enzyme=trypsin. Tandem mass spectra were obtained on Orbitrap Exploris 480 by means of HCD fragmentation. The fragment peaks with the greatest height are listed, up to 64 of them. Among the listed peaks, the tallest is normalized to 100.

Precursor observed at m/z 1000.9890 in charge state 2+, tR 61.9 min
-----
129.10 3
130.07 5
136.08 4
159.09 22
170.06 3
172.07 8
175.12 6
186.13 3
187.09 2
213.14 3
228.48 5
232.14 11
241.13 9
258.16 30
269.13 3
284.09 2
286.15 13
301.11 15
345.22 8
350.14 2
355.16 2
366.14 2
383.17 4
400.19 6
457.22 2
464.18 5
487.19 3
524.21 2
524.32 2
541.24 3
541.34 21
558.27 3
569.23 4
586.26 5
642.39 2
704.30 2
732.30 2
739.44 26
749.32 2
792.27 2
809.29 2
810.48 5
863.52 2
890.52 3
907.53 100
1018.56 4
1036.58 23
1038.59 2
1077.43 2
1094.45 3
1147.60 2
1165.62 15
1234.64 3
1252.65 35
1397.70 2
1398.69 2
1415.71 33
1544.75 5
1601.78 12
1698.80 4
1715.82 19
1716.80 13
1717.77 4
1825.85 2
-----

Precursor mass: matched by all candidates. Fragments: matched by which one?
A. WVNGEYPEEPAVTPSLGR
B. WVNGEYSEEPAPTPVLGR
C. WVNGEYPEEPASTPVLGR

B fits best. The b and y ions that match come to 13 for A, 21 for B and 15 for C.

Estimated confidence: firm
Explained peaks: 136.08 [imm(Y)]; 159.09 [imm(W)]; 172.07 [NG internal]; 175.12 [y1]; 232.14 [y2]; 258.16 [a2]; 286.15 [b2]; 301.11 [NGE internal]; 345.22 [y3]; 383.17 [b3-NH3]; 400.19 [b3]; 457.22 [b4]; 464.18 [NGEY internal]; 524.32 [y5-NH3]; 541.34 [y5]; 558.27 [a5]; 569.23 [b5-NH3]; 586.26 [b5]; 642.39 [y6]; 732.30 [b6-NH3]; 739.44 [y7]; 749.32 [b6]; 810.48 [y8]; 907.53 [y9]; 1018.56 [y10-H2O]; 1036.58 [y10]; 1094.45 [b9]; 1147.60 [y11-H2O]; 1165.62 [y11]; 1234.64 [y12-H2O]; 1252.65 [y12]; 1397.70 [y13-H2O]; 1398.69 [y13-NH3]; 1415.71 [y13]; 1544.75 [y14]; 1601.78 [y15]; 1698.80 [y16-NH3]; 1715.82 [y16]